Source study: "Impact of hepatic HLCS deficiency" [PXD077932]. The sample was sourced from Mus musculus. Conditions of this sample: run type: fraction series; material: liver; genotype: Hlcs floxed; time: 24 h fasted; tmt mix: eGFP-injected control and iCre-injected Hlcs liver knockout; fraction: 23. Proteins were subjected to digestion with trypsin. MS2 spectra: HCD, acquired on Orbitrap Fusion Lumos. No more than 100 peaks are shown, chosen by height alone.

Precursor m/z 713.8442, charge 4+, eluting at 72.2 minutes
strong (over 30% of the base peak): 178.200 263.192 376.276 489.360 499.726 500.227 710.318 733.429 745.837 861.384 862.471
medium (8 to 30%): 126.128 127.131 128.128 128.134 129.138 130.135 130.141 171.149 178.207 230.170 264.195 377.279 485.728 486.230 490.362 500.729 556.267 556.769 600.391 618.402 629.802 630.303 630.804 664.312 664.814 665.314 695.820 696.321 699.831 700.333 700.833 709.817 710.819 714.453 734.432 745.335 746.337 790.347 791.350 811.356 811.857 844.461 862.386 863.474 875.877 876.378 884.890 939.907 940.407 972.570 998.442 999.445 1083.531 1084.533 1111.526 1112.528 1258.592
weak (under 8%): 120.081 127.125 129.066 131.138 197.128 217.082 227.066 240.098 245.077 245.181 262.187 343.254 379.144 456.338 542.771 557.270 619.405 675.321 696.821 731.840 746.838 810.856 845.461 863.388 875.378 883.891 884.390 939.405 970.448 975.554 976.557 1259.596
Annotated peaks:
  376.276 y1
  489.360 y2
  245.181 y2++
  618.402 y3
  733.429 y4
  862.471 y5
  975.554 y6
  675.321 b5
  790.347 b6
  861.384 b7
  998.442 b8
  499.726 b8++
  1111.526 b9
  556.267 b9++
  1258.592 b10
  629.802 b10++
  709.817 b11++
  745.335 b12++
  810.856 b13++
  875.378 b14++
  939.405 b15++
  600.391 y3-H2O
  844.461 y5-H2O
  970.448 a8
  1083.531 a9
  217.082 int ED-CO
  227.066 int ED-H2O
  245.077 int ED
  379.144 int FC(cam)A
  120.081 imm F
  230.170 tag ion
  126.128 tag reporter
  127.125 tag reporter
  127.131 tag reporter
  128.128 tag reporter
  128.134 tag reporter
  129.138 tag reporter
  130.135 tag reporter
  130.141 tag reporter
  131.138 tag reporter
  377.279 y1 isotope
  490.362 y2 isotope
  500.227 b8++ isotope
  500.729 b8++ 2nd isotope
  556.769 b9++ isotope
  557.270 b9++ 2nd isotope
  619.405 y3 isotope
  630.303 b10++ isotope
  630.804 b10++ 2nd isotope
  710.318 b11++ isotope
  710.819 b11++ 2nd isotope
  734.432 y4 isotope
  791.350 b6 isotope
  845.461 y5-H2O isotope
  862.386 b7 isotope
  863.388 b7 2nd isotope
  863.474 y5 isotope
  939.907 b15++ isotope
  940.407 b15++ 2nd isotope
  976.557 y6 isotope
  999.445 b8 isotope
  1084.533 a9 isotope
  1112.528 b9 isotope
  1259.596 b10 isotope
Interpretation: RFQQDDAHIFC(cam)AMEQIEDEIK(tmt) (99%)
Chemical formula: C120[13C]4H191N32[15N]O40S2 | Calculated mass: 2851.3472 Da | Precursor mass error: +0.2 ppm | Bonds covered: 16 of 20 | Protein match: Threonine--tRNA ligase 1, cytoplasmic (Tars1, Q9D0R2)